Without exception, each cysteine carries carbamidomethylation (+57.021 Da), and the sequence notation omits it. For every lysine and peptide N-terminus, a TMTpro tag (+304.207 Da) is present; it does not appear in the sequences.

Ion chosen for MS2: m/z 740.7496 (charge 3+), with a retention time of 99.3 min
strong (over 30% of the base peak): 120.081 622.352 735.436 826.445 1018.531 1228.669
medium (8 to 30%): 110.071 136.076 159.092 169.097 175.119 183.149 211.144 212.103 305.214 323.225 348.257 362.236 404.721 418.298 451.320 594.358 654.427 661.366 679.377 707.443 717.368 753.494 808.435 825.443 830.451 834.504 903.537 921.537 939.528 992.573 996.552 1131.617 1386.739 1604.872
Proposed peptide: GPYLVSAPLSTIINWER, very strong
Modifications: only the fixed ones
Chemical formula: C97[13C]7H163N23[15N]2O28
Calculated monoisotopic mass: 2219.2275 Da
Precursor mass error: -0.2 ppm
Matched intensity: 64%
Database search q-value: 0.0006
Peak assignments: 136.076: immonium Y; 159.092: immonium W; 169.097: int AP; 175.119: y1; 183.149: int PL-28; 211.144: int PL; 305.214: intact tag; 362.236: b1; 594.358: a3; 622.352: b3; 707.443: a4; 717.368: y5; 735.436: b4; 830.451: y6; 834.504: b5; 921.537: b6; 992.573: b7; 1018.531: y8; 1131.617: y9; 1228.669: y10; 1386.739: y12

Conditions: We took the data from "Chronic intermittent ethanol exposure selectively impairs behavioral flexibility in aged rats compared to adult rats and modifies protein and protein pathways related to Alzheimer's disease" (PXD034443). Biological source: Rattus norvegicus. Sample conditions: material: hippocampus; time: young adult (8 weeks old at start); tmt mix: ethanol gavage and water gavage rats; fraction: 18. Digestion was done with trypsin. Acquired on Q Exactive HF.